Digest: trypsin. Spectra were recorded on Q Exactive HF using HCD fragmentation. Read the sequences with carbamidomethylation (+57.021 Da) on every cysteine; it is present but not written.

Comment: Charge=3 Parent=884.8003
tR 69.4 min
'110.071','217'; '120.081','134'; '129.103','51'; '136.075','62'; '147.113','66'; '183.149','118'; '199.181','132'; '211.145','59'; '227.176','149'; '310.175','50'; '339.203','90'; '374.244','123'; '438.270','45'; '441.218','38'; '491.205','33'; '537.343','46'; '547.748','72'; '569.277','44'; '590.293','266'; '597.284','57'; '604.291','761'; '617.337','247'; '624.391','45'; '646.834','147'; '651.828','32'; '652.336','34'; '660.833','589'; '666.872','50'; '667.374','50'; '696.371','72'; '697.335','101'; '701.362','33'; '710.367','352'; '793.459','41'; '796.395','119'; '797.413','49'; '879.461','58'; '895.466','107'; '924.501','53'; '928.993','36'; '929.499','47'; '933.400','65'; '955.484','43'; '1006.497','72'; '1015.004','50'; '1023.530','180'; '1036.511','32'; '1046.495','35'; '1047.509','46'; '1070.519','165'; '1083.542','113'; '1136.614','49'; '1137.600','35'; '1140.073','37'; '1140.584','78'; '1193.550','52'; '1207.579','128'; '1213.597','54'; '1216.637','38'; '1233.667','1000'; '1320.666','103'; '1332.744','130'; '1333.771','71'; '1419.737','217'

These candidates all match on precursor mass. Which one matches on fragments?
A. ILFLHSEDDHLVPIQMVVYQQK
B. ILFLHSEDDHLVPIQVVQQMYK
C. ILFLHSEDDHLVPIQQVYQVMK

B, i.e. ILFLHSEDDHLVPIQVVQQMYK. b and y ions with a match: 24 for A, 30 for B and 24 for C.

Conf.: secure, 99%
Marked peaks: 147.113: y1 | 310.175: y2 | 441.218: y3 | 569.277: y4 | 697.335: y5 | 796.395: y6 | 895.466: y7 | 1023.530: y8 | 1136.614: y9 | 1233.667: y10 | 617.337: y10^2 | 1332.744: y11 | 666.872: y11^2 | 1015.004: y17^2 | 1083.542: y18^2 | 1140.073: y19^2 | 1213.597: y20^2 | 227.176: b2 | 374.244: b3 | 624.391: b5 | 955.484: b8 | 1070.519: b9 | 1207.579: b10 | 604.291: b10^2 | 1320.666: b11 | 660.833: b11^2 | 1419.737: b12 | 710.367: b12^2 | 879.461: b15^2 | 928.993: b16^2 | 129.103: y1-18 | 1006.497: y8-17 | 1216.637: y10-17 | 651.828: b11-18^2 | 701.362: b12-18^2 | 199.181: a2 | 183.149: internal PI-28 | 211.145: internal PI | 339.203: internal PIQ | 438.270: internal VPIQ | 537.343: internal PIQVV | 110.071: Imm-H | 120.081: Imm-F | 136.075: Imm-Y | 667.374: y11^2 iso1 | 929.499: b16^2 iso1 | 1140.584: y19^2 iso1